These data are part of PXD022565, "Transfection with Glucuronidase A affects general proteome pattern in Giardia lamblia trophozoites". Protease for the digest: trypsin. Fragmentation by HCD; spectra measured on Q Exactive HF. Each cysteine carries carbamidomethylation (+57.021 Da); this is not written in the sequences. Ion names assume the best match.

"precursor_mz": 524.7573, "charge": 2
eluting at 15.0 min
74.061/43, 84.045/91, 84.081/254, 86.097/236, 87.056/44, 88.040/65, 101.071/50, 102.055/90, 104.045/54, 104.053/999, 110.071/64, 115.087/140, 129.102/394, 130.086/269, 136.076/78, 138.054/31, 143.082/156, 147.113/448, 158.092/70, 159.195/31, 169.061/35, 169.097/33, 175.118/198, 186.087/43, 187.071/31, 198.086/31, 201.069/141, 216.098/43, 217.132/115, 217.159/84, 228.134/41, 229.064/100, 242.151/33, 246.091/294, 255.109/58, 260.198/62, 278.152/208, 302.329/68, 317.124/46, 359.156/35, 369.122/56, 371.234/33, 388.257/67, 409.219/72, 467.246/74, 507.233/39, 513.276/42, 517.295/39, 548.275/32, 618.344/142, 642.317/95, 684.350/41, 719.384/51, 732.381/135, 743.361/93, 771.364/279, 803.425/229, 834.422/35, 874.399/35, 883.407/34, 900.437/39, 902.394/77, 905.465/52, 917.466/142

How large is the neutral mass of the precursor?
Computed: 1047.500 Da. Method: (m/z − 1.00728) × 2.

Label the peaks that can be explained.
74.061 [imm T], 84.045 [imm E-H2O], 84.081 [imm K-NH3], 86.097 [imm L/I], 87.056 [imm N], 101.071 [imm Q], 102.055 [imm E], 104.053 [imm M], 129.102 [y1-H2O], 130.086 [y1-NH3], 147.113 [y1], 158.092 [int(NA-CO)], 186.087 [int(NA)], 198.086 [int(NT-H2O)], 216.098 [int(NT)], 229.064 [b2-NH3], 242.151 [int(QI)], 246.091 [b2], 260.198 [y2], 317.124 [b3], 359.156 [int(TEQ)], 371.234 [y3-NH3], 388.257 [y3], 517.295 [y4], 618.344 [y5], 732.381 [y6], 803.425 [y7], 900.437 [y8-NH3], 902.394 [b8], 917.466 [y8]

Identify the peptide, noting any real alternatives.
* MNANTEQIK - near certain

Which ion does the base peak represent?
Assignment for m/z 104.053: imm M, i.e. the immonium ion of methionine.

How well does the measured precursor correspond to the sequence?
The deviation from the calculated m/z of 524.7582 is -1.8 ppm.